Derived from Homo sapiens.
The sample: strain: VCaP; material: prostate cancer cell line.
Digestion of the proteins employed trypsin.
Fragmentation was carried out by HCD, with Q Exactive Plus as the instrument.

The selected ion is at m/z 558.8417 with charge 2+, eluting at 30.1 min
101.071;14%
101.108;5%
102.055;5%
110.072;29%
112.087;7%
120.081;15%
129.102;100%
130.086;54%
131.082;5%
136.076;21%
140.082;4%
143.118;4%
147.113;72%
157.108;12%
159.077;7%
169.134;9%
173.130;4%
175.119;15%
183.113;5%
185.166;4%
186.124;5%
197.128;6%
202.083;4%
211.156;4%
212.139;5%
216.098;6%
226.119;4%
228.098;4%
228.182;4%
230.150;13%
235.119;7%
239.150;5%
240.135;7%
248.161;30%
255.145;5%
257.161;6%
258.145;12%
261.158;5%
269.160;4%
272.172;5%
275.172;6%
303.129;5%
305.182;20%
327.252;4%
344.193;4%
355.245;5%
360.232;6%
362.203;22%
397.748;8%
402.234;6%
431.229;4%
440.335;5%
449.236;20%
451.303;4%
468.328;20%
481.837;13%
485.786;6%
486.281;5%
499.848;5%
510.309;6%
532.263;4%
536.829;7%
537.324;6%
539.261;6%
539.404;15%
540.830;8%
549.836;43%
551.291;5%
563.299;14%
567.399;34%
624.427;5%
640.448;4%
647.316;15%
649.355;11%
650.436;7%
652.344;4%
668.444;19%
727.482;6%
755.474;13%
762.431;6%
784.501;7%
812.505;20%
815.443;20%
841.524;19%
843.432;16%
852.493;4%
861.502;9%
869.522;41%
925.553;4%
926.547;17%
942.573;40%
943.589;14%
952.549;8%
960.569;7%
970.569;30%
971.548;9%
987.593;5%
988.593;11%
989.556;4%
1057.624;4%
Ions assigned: [(101.11, "immonium K"), (112.09, "immonium R-NH3"), (129.10, "y1-H2O+"), (130.09, "y1-NH3+"), (131.08, "int. GT-CO"), (147.11, "y1+"), (159.08, "int. GT"), (202.08, "int. SGG"), (216.10, "int. GGT"), (228.18, "a2+"), (230.15, "y2-H2O+"), (239.15, "b2-NH3+"), (248.16, "y2+"), (303.13, "int. TSGG"), (305.18, "y3+"), (327.25, "a3+"), (344.19, "y4-H2O+"), (355.25, "b3+"), (362.20, "y4+"), (397.75, "b8-H2O++"), (431.23, "y5-H2O+"), (440.34, "a4+"), (449.24, "y5+"), (451.30, "b4-NH3+"), (468.33, "b4+"), (485.79, "b10++"), (539.40, "a5+"), (549.84, "precursor-H2O++"), (567.40, "b5+"), (640.45, "a6+"), (649.36, "y7+"), (650.44, "b6-H2O+"), (668.44, "b6+"), (727.48, "a7+"), (755.47, "b7+"), (762.43, "y8+"), (784.50, "a8+"), (812.51, "b8+"), (841.52, "a9+"), (852.49, "b9-NH3+"), (861.50, "y9+"), (869.52, "b9+"), (942.57, "y10-H2O+"), (952.55, "b10-H2O+"), (960.57, "y10+"), (970.57, "b10+")]
Top hit: RVVLVTSGGTK (very strong)
Modified residues: none; Formula: C48H89N15O15; Calculated monoisotopic mass: 1115.6663 Da; Protein's organism: Homo sapiens; Precursor neutral mass: 1115.669 Da; Order not shown by the fragments: none